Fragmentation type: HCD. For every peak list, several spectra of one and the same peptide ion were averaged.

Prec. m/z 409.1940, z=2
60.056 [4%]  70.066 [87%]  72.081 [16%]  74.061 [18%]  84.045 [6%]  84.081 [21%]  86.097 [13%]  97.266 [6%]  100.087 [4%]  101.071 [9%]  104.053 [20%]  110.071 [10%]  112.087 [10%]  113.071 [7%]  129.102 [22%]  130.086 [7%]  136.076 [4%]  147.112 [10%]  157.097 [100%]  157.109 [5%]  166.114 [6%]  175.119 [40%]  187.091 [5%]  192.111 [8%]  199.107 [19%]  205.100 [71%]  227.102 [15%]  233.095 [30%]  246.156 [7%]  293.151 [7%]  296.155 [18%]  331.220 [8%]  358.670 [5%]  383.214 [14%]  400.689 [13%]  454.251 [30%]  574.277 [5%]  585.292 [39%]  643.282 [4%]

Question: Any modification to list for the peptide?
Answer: No, nothing to report.

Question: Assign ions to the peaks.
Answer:
y1 +R: 175.119
y2 +A: 246.156
y3 +H: 383.214
y4 +A: 454.251
y5 +M: 585.292
y5++: 293.151
y6++ +M: 358.670
b2 +TM: 233.095
y1-H2O: 157.109
a1: 74.061
a2: 205.100
Imm-M: 104.053
Imm-H: 110.071
Imm-R-NH3: 112.087

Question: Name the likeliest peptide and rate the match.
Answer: TMMAHAR (prob. 99%)

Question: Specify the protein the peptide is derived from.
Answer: HTH-type transcriptional repressor CsqR (csqR, P32144), residues 199 to 205.

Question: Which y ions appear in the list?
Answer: y1, y2, y3, y4, y5 and y6.

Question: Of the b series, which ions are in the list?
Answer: b2.